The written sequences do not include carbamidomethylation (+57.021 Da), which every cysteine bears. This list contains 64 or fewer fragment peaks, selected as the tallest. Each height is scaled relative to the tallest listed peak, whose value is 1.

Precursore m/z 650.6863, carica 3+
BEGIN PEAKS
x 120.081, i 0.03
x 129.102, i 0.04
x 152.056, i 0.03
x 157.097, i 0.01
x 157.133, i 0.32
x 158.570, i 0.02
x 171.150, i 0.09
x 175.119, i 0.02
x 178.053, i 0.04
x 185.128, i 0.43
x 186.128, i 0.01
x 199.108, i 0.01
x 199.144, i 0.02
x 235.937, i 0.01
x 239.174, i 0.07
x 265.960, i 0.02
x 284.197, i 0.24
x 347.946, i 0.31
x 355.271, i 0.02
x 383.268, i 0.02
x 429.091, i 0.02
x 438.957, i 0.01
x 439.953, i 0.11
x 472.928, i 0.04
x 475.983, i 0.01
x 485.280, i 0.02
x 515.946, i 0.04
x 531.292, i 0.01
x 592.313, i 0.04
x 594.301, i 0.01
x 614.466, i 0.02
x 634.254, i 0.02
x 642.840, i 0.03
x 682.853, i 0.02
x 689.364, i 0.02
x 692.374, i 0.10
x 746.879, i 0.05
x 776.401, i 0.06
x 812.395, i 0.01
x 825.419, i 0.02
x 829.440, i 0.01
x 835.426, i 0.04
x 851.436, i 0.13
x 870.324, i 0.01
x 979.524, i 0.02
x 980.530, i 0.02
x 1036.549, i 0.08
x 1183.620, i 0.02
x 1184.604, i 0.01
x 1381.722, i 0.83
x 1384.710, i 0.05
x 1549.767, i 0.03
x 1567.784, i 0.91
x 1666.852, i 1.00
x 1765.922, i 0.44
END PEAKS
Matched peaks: y1 = 175.119; y4 = 594.301; y7 = 851.436; y8 = 979.524; y9 = 1036.549; y10 = 1183.620; y10^2 = 592.313; y11^2 = 642.840; y12 = 1381.722; y14 = 1567.784; y15 = 1666.852; y16 = 1765.922; b2 = 185.128; b3 = 284.197; b4 = 383.268; y6-H2O = 776.401; y12-NH3^2 = 682.853; y13-H2O^2 = 746.879; y14-H2O = 1549.767; y15-NH3^2 = 825.419; a2 = 157.133; a4 = 355.271; VG-CO internal = 129.102; VG internal = 157.097; VV-CO internal = 171.150; PT internal = 199.108; VV internal = 199.144; PTFGK internal = 531.292; imm F = 120.081; y8 isotope = 980.530
Sequences that fit: {"ALVVGEPTFGKGTVQQYR": "99%"}
Modifications: none; Matched intensity: 82%; Backbone bonds with an ion: 11 of 17; Source protein: Tail-specific protease (prc, P23865); Position in protein: 467-484; Organism: Escherichia coli

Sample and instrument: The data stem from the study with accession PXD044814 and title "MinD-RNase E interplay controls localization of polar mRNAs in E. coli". Sampled organism(s): Escherichia coli. Recorded for this sample: strain: chi1488 (minicell-producing); material: minicells (cell poles); extract: anti-GFP pull-down of MS2-GFP-bound RNA, on-bead tryptic digest. Protease used: trypsin. Mass spectrometer: Q Exactive Plus. Peaks come from MaxQuant's processed lists, in which most multiply charged fragments are given as 1+.